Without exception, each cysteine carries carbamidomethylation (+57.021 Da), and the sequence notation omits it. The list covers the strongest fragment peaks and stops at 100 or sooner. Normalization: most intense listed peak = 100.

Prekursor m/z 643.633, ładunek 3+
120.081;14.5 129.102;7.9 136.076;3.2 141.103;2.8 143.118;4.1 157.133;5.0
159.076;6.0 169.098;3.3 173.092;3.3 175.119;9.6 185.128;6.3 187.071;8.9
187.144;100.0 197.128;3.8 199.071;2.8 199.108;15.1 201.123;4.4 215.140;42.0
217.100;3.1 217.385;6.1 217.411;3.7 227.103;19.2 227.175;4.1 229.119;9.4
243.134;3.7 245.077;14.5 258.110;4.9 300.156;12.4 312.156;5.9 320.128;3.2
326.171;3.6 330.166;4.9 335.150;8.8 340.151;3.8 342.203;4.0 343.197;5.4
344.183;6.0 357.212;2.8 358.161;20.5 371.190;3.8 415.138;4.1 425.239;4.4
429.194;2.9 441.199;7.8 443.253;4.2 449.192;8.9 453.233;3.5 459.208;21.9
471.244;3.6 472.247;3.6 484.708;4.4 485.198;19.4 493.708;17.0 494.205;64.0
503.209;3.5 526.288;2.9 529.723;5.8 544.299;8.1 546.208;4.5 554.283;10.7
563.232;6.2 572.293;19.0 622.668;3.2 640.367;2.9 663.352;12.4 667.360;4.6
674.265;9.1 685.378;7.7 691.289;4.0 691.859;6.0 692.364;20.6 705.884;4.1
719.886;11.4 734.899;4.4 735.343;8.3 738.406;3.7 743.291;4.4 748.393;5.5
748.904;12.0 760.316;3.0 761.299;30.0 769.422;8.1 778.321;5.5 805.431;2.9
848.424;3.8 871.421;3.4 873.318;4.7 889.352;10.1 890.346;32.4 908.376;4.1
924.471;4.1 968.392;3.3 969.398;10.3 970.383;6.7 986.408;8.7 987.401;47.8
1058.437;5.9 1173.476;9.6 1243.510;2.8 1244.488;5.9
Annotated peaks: nothing assigned
Likeliest peptide: unassigned
Neutral mass: 1927.877 Da

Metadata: The sample derives from Homo sapiens. The proteins had been digested by trypsin. How were the spectra acquired? On Q Exactive, using HCD.